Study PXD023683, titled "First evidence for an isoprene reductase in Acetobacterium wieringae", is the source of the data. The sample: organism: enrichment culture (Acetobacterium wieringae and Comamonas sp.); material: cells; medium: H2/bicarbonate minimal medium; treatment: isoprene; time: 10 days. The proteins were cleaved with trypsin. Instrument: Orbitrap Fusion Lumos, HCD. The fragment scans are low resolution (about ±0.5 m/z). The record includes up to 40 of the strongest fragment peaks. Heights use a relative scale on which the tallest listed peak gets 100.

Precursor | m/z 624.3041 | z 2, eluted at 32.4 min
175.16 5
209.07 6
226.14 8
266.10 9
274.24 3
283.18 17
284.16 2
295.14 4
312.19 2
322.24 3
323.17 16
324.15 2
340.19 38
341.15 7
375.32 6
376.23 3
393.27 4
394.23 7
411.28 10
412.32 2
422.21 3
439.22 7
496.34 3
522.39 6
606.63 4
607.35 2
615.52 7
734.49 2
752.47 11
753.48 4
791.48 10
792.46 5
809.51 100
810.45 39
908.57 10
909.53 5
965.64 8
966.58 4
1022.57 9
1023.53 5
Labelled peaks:
175.16  y1
209.07  b2-17
226.14  b2
266.10  b3-17
274.24  y2
283.18  b3
312.19  a4
322.24  b4-18
323.17  b4-17
340.19  b4
375.32  y3
411.28  a5
422.21  b5-17
439.22  b5
496.34  b6
522.39  y4
607.35  b7-18
615.52  prec-18^2
734.49  y6-18
752.47  y6
753.48  y6 iso1
791.48  y7-18
809.51  y7
810.45  y7 iso1
908.57  y8
909.53  y8 iso1
965.64  y9
966.58  y9 iso1
1022.57  y10
1023.53  y10 iso1
Candidate: (-17.03)-QNGGVGETFTVR (very strong, 99%)
Modifications: cyclisation to pyroglutamate on the N-terminus
Theoretical neutral mass: 1246.5942 Da
Precursor error: -0.5 ppm
Intensity explained: 90%
Backbone bonds with an ion: 9 of 11
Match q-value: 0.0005
Measured neutral mass: 1246.594 Da